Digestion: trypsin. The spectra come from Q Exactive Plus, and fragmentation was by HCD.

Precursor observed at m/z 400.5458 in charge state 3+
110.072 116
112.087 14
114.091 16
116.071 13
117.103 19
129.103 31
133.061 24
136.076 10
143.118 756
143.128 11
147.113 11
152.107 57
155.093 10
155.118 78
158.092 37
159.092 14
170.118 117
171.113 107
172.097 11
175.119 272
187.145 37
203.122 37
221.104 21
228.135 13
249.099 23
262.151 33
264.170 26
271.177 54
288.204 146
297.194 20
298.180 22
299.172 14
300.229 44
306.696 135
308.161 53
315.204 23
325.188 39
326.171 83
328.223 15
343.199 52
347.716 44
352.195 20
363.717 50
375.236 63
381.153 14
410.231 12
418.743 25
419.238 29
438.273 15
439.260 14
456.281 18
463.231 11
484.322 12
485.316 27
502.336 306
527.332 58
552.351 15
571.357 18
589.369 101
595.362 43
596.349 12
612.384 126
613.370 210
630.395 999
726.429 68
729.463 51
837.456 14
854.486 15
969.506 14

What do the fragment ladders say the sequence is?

A neutral mass of 1198.616 Da follows from the precursor at m/z 400.5458 with charge 3+.

From the C-terminus, the y series, with water plus one proton (19.018) as its origin:
y1 175.119: +156.101 = R
y2 262.151: +87.032 = S
y3 375.236: +113.085 = L/I
y 589.369: +214.133 = a mass that would fit L/I + T
y 726.429: +137.060 = H
y 854.486: +128.057 = Q
y 969.506: +115.020 = D
Step from the final y ion to the whole peptide (MH+): 230.12 = a mass that would fit M + V

That gives [230.12 Da]DQH[214.133 Da]LSR; these steps do not settle the rest. Each L may be isoleucine.

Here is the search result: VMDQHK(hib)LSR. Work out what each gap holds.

230.12 = VM (calculated 230.109)
214.133 = K(hib) (calculated 214.132)
The whole peptide comes to 1198.613 Da, against 1198.616 measured.

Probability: 90%
Peak annotations:
175.12: y_1 +R
262.15: y_2 +S
375.24: y_3 +L
589.37: y_4 +K(hib)
726.43: y_5 +H
363.72: y_5(2+)
854.49: y_6 +Q
969.51: y_7 +D
158.09: y_1-17
571.36: y_4-18
837.46: y_6-17
418.74: y_6-18(2+)
203.12: a_2
110.07: H immonium
112.09: R-17 immonium